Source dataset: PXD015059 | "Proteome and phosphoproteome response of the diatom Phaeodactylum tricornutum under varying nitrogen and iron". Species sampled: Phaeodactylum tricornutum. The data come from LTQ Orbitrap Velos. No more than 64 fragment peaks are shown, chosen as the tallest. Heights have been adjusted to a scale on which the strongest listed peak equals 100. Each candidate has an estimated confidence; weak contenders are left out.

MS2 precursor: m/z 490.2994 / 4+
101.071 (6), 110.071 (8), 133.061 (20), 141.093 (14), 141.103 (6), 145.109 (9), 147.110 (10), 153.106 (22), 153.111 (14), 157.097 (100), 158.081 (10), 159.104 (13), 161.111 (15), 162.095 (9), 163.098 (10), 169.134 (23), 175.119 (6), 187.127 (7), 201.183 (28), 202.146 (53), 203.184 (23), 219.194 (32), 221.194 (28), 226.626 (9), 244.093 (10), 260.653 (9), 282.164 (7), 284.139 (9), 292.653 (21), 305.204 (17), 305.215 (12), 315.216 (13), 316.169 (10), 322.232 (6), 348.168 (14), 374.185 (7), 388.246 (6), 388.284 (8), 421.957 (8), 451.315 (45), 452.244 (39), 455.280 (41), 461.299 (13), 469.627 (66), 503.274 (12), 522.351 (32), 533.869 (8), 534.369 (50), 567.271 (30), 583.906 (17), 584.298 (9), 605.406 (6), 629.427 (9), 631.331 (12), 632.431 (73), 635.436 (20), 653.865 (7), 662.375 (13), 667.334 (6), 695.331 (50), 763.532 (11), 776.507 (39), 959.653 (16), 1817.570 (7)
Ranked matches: {"(itraq8)-M(ox)DQPVK(itraq8)LAK(itraq8)": "99%"}
Modified residues: an iTRAQ 8-plex tag on the N-terminus, oxidation on M1, an iTRAQ 8-plex tag on K6 and an iTRAQ 8-plex tag on K9
Monoisotopic mass: 1957.1798 Da
Bond coverage: 8 of 8
Annotated peaks:
  451.315 y1
  522.351 y2
  635.436 y3
  534.369 y4^2
  583.906 y5^2
  632.431 y6^2
  421.957 y6^3
  452.244 b1
  567.271 b2
  695.331 b3
  662.375 b6^2
  503.274 b2-64
  631.331 b3-64
  653.865 b6-17^2
  667.334 a3
  629.427 PVK(itraq8) internal
  101.071 imm. Q
  305.215 intact tag